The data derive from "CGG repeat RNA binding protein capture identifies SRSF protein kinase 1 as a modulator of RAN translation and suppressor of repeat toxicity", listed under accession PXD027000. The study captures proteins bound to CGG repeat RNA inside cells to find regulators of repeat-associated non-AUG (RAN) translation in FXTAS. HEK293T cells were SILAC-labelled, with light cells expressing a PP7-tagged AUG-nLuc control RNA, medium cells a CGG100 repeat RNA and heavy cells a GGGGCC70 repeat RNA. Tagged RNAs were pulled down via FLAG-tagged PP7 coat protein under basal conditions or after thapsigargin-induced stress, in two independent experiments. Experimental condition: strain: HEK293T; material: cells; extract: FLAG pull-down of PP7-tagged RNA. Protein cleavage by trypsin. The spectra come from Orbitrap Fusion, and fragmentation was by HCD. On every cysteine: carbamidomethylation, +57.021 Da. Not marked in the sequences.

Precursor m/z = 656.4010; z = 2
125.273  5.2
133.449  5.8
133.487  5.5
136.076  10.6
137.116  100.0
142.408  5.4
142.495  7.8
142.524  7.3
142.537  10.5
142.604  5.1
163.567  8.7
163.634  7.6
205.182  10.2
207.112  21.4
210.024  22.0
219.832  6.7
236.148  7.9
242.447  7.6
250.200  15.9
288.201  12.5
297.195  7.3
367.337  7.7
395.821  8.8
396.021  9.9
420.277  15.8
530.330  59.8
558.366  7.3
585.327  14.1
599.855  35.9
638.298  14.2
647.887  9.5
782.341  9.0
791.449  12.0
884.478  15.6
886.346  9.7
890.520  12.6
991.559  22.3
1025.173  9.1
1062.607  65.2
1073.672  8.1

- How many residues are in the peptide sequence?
  It has 11 residues.

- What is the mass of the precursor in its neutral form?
  Result 1310.787 Da; calc: (m/z − 1.00728) × 2.

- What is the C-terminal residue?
  Lysine, written K.

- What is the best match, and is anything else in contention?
  IK[Label:13C(6)15N(2)]ATVEELK[Label:13C(6)15N(2)]EK[Label:13C(6)15N(2)]
Certainty: very strong, 99%

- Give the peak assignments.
  420.28 = y3 +K[Label:13C(6)15N(2)]EK[Label:13C(6)15N(2)], 791.45 = y6 +EEL, 890.52 = y7 +V, 991.56 = y8 +T, 1062.61 = y9 +A, 599.86 = y10++ +K[Label:13C(6)15N(2)], 250.20 = b2 +IK[Label:13C(6)15N(2)], 137.12 = y1-H2O, 647.89 = parent-NH3++

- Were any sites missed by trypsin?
  Count: 0.

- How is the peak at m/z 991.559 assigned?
  It is y8 at m/z 991.559: the last 8 residues (TVEELKEK), charge 1+.

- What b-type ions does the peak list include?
  b2.